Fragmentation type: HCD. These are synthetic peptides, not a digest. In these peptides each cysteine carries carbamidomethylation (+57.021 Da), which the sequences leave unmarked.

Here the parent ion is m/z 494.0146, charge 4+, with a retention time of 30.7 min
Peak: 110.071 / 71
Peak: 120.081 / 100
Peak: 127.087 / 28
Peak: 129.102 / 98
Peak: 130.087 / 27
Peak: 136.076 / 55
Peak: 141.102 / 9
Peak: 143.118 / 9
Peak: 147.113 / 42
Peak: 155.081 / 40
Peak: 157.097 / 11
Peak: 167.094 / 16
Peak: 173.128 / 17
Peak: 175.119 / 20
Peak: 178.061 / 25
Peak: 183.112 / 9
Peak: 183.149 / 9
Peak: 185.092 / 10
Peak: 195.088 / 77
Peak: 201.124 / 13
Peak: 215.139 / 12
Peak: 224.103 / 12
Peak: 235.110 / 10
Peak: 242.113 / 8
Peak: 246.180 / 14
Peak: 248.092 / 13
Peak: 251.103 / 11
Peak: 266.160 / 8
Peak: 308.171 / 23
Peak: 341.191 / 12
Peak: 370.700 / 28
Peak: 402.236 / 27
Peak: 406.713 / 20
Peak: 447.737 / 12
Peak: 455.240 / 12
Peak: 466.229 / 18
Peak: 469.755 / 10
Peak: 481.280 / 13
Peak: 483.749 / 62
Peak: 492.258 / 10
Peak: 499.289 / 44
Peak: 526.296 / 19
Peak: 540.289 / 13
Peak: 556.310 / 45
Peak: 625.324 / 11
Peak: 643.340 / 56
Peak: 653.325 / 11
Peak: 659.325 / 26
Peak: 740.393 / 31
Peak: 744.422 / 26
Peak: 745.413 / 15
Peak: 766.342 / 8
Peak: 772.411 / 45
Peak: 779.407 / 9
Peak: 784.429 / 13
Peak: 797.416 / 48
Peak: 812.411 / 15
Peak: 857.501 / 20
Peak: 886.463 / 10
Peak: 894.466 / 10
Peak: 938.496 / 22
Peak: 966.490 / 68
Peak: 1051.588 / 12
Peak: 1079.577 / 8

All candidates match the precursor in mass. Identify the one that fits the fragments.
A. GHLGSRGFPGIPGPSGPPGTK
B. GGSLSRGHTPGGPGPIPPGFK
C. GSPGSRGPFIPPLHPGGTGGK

Choice A, GHLGSRGFPGIPGPSGPPGTK.

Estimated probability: 0.99
Ions assigned: y1 at 147.11, y4 at 402.24, y5 at 499.29, y6 at 556.31, y7 at 643.34, y8 at 740.39, y8++ at 370.70, y9 at 797.42, y10 at 894.47, y10++ at 447.74, b2 at 195.09, b3 at 308.17, b8 at 812.41, b8++ at 406.71, b9++ at 455.24, b10 at 966.49, b10++ at 483.75, b11 at 1079.58, b11++ at 540.29, b16+++ at 492.26, y1-H2O at 129.10, y1-NH3 at 130.09, y5-H2O at 481.28, y7-H2O at 625.32, y9-H2O at 779.41, a2 at 167.09, a10 at 938.50, int. PG-CO at 127.09, int. PG at 155.08, int. PS-CO at 157.10, int. PS at 185.09, int. GPS-H2O at 224.10, int. GPS at 242.11, imm. H at 110.07, imm. F at 120.08